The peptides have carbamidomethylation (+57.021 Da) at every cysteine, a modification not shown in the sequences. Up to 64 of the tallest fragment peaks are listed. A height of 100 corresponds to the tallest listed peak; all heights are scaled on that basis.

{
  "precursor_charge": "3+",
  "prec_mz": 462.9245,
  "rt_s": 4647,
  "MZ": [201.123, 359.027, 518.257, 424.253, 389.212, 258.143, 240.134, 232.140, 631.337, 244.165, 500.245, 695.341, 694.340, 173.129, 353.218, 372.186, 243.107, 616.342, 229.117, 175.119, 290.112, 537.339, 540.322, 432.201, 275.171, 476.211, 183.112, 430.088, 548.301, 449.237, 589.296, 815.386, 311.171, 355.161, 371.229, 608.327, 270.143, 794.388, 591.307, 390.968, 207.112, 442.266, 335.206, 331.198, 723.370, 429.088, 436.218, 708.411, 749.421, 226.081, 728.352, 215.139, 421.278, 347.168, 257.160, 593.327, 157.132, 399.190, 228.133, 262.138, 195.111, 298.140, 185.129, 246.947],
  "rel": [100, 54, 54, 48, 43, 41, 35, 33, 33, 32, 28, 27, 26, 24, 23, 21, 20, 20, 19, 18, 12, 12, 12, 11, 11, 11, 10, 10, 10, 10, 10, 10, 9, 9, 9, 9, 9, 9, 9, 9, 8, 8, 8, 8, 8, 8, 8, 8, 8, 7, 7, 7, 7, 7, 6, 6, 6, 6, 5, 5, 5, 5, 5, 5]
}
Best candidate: EKIALSNLENQK
Confidence: 99%
Modifications: none | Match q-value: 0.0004 | Measured neutral mass: 1385.752 Da
Identified fragments: y2 275.171 | y3 389.212 | y3++ 195.111 | y4 518.257 | y5 631.337 | b2 258.143 | b3 371.229 | b4 442.266 | y2-H2O 257.160 | y3-NH3 372.186 | y4-H2O 500.245 | y6-NH3 728.352 | y7-NH3 815.386 | b2-H2O 240.134 | b3-H2O 353.218 | b4-H2O 424.253 | b5-H2O 537.339

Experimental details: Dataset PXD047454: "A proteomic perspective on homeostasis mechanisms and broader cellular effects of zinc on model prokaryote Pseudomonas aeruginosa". The analysed material came from Pseudomonas aeruginosa PAO1. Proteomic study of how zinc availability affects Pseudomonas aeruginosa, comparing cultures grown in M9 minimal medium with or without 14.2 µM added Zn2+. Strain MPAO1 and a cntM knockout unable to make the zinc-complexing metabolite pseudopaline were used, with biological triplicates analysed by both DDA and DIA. Sample details: material: cells; medium: M9 minimal medium; time: 16 h (mid-log phase). Proteins were cut into peptides with trypsin. Instrument used: Q Exactive.